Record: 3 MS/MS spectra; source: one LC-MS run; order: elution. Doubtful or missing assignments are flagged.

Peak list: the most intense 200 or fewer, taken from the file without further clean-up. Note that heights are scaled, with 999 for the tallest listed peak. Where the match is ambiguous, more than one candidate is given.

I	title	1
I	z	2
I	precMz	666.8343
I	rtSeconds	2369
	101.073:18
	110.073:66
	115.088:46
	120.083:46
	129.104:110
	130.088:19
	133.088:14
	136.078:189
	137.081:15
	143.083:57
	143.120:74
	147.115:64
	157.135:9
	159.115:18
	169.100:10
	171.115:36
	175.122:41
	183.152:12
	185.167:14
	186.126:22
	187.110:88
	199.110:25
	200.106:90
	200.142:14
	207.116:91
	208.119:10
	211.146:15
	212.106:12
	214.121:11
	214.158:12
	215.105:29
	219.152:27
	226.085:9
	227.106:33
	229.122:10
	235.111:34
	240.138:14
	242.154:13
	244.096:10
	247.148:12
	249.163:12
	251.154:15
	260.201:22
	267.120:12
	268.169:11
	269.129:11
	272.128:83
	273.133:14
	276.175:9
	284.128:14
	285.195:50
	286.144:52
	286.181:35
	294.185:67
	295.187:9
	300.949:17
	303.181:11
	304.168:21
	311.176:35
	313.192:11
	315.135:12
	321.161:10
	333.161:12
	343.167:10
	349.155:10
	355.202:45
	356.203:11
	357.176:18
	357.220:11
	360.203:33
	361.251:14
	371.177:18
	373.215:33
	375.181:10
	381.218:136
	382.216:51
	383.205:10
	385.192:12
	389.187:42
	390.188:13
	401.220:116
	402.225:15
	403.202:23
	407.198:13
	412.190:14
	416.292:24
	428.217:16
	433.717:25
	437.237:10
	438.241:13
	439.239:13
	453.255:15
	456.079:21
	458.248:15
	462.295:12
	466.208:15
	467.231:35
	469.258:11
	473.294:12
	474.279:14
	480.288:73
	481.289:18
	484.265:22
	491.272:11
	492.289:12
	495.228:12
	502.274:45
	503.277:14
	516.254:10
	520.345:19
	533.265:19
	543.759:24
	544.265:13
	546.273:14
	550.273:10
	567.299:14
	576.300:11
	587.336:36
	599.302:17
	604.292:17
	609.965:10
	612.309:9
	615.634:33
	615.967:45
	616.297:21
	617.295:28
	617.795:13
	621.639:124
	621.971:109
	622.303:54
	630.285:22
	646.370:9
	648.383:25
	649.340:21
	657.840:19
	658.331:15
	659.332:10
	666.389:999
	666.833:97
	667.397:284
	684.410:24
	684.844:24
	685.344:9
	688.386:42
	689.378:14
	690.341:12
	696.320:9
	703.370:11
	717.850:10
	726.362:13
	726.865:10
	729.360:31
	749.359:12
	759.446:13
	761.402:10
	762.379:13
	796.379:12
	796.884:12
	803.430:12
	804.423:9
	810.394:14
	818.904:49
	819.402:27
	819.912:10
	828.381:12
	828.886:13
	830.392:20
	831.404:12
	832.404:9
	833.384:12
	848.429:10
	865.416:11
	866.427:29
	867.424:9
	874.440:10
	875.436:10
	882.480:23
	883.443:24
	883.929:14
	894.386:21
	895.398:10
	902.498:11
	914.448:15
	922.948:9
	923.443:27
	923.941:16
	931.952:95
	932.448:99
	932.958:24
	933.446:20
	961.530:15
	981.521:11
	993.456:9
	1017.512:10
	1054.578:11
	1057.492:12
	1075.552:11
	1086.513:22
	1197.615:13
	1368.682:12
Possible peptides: {"VFGYHVNDPER": "80%"}
Fragment annotation:
175.12: y1+
401.22: y3+
516.25: y4+
630.29: y5+
729.36: y6+
866.43: y7+
433.72: y7++
1086.51: y9+
543.76: y9++
617.30: y10++
247.15: b2+
304.17: b3+
467.23: b4+
604.29: b5+
703.37: b6+
383.21: y3-H2O+
219.15: a2+
276.18: a3+
439.24: a4+
576.30: a5+
666.83: parent++
110.07: immonium H
120.08: immonium F
136.08: immonium Y
137.08: immonium Y 13C
402.23: y3+ 13C
544.27: y9++ 13C
617.80: y10++ 13C
867.42: y7+ 13C

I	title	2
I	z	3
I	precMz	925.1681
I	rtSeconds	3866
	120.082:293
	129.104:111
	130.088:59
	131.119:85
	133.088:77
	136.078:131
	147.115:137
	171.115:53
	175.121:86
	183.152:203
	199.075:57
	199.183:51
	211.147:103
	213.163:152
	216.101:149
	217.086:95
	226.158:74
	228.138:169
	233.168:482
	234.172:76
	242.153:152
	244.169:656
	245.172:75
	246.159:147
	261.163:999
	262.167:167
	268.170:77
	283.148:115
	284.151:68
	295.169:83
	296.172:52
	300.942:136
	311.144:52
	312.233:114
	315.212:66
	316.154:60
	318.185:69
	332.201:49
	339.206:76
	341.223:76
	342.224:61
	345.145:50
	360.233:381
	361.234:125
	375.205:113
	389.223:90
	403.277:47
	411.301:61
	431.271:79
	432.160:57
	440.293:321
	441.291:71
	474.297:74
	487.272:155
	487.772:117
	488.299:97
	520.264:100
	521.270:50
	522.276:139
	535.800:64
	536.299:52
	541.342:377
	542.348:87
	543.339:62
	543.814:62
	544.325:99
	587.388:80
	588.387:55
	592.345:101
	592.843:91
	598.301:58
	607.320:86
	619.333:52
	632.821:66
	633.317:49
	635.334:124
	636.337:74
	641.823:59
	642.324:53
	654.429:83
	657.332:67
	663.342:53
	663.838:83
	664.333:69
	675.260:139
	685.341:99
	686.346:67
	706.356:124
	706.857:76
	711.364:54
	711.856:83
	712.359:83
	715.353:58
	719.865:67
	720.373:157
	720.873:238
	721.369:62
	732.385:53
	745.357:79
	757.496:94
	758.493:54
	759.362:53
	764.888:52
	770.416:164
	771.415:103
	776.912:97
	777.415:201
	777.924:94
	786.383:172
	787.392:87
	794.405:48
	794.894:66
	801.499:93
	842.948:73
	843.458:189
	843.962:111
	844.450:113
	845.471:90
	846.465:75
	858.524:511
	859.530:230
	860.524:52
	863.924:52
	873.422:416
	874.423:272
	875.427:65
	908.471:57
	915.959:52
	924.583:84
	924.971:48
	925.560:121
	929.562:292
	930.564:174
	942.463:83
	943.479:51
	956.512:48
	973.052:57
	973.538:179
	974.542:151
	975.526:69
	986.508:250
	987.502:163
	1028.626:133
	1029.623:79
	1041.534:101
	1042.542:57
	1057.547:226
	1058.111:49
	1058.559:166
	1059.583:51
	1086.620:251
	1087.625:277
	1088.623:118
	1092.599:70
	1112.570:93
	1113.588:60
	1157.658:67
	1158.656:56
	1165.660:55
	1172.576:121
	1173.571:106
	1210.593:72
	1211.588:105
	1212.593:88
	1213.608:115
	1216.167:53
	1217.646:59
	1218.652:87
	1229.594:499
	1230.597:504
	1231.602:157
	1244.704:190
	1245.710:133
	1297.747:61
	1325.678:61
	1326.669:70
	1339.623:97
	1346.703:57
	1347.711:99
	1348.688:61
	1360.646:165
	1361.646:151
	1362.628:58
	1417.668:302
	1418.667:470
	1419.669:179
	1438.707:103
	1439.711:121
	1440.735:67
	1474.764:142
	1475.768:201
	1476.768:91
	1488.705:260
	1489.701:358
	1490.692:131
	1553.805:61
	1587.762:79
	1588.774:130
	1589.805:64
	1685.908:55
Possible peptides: {"DENGKLIGDVATSEVSEVAGFLTPVPK as its M+1 isotope": "99%"}
Formula: C122H198N30O43; Bond coverage: 17 of 26; Residues the ladder does not order: D1-L6, G8-D9, S13-E14, S16-E17, P24-V25
Fragment annotation:
147.12: y1+
244.17: y2+
440.29: y4+
541.34: y5+
654.43: y6+
801.50: y7+
858.52: y8+
929.56: y9+
1028.63: y10+
1244.70: y12+
657.33: b6+
770.42: b7+
942.46: b9+
1041.53: b10+
1112.57: b11+
607.32: b12++
715.35: b14++
764.89: b15++
129.10: y1-H2O+
130.09: y1-NH3+
226.16: y2-H2O+
641.82: b13-H2O++
706.36: b14-H2O++
863.92: b17-H2O++
217.09: a2+
228.14: internal VAG
316.15: internal SEV
318.19: internal GFL
375.21: internal VAGF
389.22: internal AGFL
120.08: immonium F
245.17: y2+ 13C
542.35: y5+ 13C
642.32: b13-H2O++ 13C
706.86: b14-H2O++ 13C
771.42: b7+ 13C
859.53: y8+ 13C
930.56: y9+ 13C
1029.62: y10+ 13C
1042.54: b10+ 13C
1245.71: y12+ 13C

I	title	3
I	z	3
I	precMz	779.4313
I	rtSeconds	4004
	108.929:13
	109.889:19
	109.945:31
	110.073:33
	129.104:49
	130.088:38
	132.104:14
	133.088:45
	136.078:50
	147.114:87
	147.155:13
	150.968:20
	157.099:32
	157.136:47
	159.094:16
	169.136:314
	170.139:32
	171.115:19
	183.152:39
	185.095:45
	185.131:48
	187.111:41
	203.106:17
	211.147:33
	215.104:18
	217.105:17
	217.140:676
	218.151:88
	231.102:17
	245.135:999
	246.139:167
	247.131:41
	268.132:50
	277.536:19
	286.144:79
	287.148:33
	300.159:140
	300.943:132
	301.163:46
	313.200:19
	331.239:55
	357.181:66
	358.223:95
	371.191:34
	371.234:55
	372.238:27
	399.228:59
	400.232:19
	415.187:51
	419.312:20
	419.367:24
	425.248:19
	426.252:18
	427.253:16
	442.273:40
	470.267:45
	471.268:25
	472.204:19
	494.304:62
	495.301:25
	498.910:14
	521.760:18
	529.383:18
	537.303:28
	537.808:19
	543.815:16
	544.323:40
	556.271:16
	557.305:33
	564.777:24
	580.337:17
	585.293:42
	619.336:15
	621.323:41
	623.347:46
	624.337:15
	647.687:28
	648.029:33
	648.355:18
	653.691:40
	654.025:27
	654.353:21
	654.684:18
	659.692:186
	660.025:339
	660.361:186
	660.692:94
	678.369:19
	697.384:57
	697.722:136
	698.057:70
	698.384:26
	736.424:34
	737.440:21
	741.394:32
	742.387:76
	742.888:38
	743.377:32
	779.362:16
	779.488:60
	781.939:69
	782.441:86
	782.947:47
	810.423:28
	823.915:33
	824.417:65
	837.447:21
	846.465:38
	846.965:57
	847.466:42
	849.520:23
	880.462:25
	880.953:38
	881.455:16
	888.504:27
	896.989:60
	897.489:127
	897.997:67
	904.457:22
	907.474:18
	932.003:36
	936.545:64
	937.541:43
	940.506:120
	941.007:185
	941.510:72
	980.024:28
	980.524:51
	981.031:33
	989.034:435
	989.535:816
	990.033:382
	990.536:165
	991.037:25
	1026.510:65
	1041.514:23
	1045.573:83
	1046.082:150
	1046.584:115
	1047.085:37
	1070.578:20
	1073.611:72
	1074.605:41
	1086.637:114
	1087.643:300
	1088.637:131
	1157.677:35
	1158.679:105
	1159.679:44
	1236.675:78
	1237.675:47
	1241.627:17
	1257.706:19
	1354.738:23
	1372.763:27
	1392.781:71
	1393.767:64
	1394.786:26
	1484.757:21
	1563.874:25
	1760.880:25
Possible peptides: {"LMLPSTEGLGVYHSIIEYLAK as its M+2 isotope": "99%"}
Formula: C108H172N24O31S; Bond coverage: 17 of 20; Residues the ladder does not order: L1-M2, G8-L9, G10-V11
Fragment annotation:
147.11: y1+
218.15: y2+
331.24: y3+
494.30: y4+
623.35: y5+
736.42: y6+
849.52: y7+
936.55: y8+
1073.61: y9+
537.30: y9++
1236.68: y10+
1392.78: y12+
781.94: y14++
846.47: y15++
896.99: y16++
940.51: y17++
989.03: y18++
659.69: y18+++
1045.57: y19++
697.38: y19+++
245.14: b2+
358.22: b3+
743.38: b14++
129.10: y1-H2O+
130.09: y1-NH3+
837.45: y15-H2O++
932.00: y17-NH3++
980.02: y18-H2O++
980.52: y18-NH3++
217.14: a2+
268.13: internal PST-H2O
286.14: internal PST
300.16: internal EGL
357.18: internal EGLG
399.23: internal LPST
415.19: internal PSTE
585.29: internal PSTEGL
110.07: immonium H
136.08: immonium Y
246.14: b2+ 13C
287.15: internal PST 13C
301.16: internal EGL 13C
400.23: internal LPST 13C
537.81: y9++ 13C
660.03: y18+++ 13C
660.36: y18+++ 13C2
660.69: y18+++ 13C3
697.72: y19+++ 13C
698.06: y19+++ 13C2
782.44: y14++ 13C
782.95: y14++ 13C2
846.97: y15++ 13C
847.47: y15++ 13C2
897.49: y16++ 13C
898.00: y16++ 13C2
937.54: y8+ 13C
941.01: y17++ 13C
941.51: y17++ 13C2
981.03: y18-NH3++ 13C
989.54: y18++ 13C
990.03: y18++ 13C2
990.54: y18++ 13C3
1046.08: y19++ 13C
1046.58: y19++ 13C2
1047.09: y19++ 13C3
1237.68: y10+ 13C

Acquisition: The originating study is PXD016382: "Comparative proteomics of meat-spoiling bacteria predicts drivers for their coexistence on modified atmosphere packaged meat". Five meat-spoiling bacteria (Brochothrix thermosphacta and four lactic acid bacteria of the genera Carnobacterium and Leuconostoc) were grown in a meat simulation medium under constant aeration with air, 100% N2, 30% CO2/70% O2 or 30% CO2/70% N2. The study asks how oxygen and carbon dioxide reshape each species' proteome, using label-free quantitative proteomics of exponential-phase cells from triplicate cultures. Recorded for this sample: material: bacterial cells; medium: meat simulation medium; time: exponential growth phase. The digest was prepared with trypsin. Precursors were fragmented using HCD; instrument: Q Exactive HF-X.